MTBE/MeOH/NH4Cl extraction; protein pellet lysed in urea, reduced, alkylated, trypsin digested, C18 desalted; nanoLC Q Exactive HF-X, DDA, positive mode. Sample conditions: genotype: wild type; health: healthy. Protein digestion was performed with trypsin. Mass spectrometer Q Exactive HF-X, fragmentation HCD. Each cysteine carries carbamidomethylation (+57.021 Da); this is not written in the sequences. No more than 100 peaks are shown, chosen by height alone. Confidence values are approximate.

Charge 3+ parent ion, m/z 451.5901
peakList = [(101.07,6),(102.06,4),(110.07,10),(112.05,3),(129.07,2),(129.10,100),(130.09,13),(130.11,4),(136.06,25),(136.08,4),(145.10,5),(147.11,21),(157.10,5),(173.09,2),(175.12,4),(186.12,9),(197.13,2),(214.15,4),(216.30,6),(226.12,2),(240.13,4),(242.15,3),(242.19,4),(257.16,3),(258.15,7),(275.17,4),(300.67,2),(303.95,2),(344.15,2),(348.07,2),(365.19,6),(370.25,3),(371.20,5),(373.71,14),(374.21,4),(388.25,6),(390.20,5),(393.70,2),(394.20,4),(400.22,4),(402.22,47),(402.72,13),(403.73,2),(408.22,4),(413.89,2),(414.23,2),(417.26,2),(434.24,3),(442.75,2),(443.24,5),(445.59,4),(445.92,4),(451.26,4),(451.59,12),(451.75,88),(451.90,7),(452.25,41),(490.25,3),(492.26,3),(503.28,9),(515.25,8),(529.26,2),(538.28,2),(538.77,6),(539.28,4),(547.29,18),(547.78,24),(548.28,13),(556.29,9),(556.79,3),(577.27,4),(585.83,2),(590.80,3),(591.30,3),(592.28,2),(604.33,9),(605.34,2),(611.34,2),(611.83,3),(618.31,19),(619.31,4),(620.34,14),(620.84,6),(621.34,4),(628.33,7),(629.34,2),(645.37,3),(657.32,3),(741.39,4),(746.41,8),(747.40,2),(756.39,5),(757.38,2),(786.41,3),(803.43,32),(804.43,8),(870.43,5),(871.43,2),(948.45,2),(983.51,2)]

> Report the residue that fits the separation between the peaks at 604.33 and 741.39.
Gap of 137.06 observed, consistent with residue mass 137.06 for histidine (H).

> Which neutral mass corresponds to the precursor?
Neutral mass: 1351.748 Da; formula: (m/z − 1.00728) × 3.

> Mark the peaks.
y1 +K (147.11), y3 +NE (390.20), y4 +L (503.28), y5 +T (604.33), y6 +H (741.39), y6 2+ (371.20), y7 +E (870.43), y8 +I (983.51), y8 2+ (492.26), y9 2+ +Q (556.29), y10 2+ +K (620.34), y10 3+ (413.89), b2 +LK (242.19), b3 +Q (370.25), y1-H2O (129.10), y1-NH3 (130.09), y2-H2O (258.15), y9-H2O 2+ (547.29), y9-NH3 2+ (547.78), y10-H2O 2+ (611.34), y10-NH3 2+ (611.83), p-H2O 3+ (445.59), immonium Q (101.07), immonium E (102.06), immonium H (110.07), y1-H2O isotope (130.11), y10 3+ isotope (414.23), p-H2O 3+ isotope (445.92), y9-NH3 2+ isotope (548.28), y9 2+ isotope (556.79), y5 isotope (605.34), y10 2+ isotope (620.84), y10 2+ 2nd isotope (621.34), y7 isotope (871.43)

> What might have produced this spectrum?
LKQIEHTLNEK, 99%